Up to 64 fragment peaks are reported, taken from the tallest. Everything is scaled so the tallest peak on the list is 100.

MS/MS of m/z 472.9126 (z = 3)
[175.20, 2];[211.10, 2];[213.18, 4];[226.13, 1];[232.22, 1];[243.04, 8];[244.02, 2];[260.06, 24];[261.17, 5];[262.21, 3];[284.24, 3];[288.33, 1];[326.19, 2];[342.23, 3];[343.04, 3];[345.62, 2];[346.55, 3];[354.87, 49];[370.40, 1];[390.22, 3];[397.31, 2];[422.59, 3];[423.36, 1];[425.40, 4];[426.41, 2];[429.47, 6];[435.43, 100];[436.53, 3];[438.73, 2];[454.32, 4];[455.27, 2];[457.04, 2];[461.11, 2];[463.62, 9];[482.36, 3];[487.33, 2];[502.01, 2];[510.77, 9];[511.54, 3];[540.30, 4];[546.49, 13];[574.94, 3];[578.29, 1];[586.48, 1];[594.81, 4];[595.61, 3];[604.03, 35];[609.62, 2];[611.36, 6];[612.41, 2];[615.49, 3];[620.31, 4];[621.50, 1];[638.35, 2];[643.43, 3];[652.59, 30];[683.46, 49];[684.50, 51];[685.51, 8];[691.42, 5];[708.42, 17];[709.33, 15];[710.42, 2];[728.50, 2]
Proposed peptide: LPDAGPSAPADHLR (0.99)
Modified residues: none
Bond coverage: 10 of 13
From protein: Probable L-ascorbate peroxidase 7, chloroplastic (APX7, Q7XJ02)
Protein's organism: Oryza sativa
Residues the ladder does not order: P6-S7, H12-R14
Fragment assignments: 213.18 (y(3) 2+), 354.87 (y(6) 2+ or b(8) 2+), 390.22 (y(7) 2+), 435.43 (y(13) 3+), 454.32 (b(5)), 482.36 (y(9) 2+), 510.77 (y(10) 2+), 540.30 (y(4)), 546.49 (y(11) 2+), 604.03 (y(12) 2+), 611.36 (y(5)), 612.41 (y(5) M+1), 620.31 (b(7)-H2O), 621.50 (b(7)-H2O M+1), 652.59 (y(13) 2+), 708.42 (y(6))

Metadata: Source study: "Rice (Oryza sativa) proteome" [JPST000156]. The sample was sourced from Oryza sativa. Conditions of this sample: material: undifferentiated cultured cells; extract: tryptic digest. Peptides were generated by digestion with trypsin. Source instrument: LTQ Orbitrap. The fragment scans are low resolution (about ±0.5 m/z).